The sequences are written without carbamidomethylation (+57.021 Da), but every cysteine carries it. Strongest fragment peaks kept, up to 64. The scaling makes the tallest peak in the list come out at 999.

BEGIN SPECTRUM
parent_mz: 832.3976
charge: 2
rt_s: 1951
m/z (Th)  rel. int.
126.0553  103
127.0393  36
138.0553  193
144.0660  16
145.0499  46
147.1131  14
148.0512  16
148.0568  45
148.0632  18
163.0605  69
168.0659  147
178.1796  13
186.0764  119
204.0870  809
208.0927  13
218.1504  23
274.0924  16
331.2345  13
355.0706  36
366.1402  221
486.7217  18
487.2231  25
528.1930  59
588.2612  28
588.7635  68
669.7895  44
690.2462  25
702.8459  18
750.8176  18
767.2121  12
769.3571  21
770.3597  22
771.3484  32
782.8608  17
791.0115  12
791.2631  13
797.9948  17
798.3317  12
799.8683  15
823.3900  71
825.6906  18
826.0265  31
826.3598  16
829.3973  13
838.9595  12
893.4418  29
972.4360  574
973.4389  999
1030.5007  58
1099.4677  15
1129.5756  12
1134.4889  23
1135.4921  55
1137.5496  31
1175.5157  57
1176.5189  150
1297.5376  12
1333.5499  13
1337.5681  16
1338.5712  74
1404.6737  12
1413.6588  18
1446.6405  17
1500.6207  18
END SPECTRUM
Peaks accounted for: 147.1131 y(1) +K, 218.1504 y(2) +A, 331.2345 y(3) +I, 893.4418 y(8), 1030.5007 y(9) +H, 1129.5756 y(10) +V, 1404.6737 y(13) +TSS, 702.8459 y(13)^2, 782.8608 y(14)^2 +C, 771.3484 b(7), 1333.5499 b(12), 1446.6405 b(13) +I, 823.3900 parent-H2O^2
Peptide: VCTSSVHSESCVIAK
Confidence: probable, 90%
Chemical formula: C67H114N20O25S2; Monoisotopic mass: 1662.7705 Da; Cleavages seen: 8 of 14; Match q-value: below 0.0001; Source protein: Diacylglycerol kinase delta (Dgkd, E9PUQ8); Position in protein: 662-676; Species: Mus musculus; Residues whose order the peaks leave open: T3-S5, S8-V12

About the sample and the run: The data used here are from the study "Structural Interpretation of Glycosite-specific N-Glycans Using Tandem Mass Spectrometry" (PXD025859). The sample: organism: Mus musculus; material: brain; treatment: untreated; extract: MAX glycopeptide enrichment. enzyme=trypsin. Instrument and fragmentation method: Orbitrap Fusion Lumos, HCD.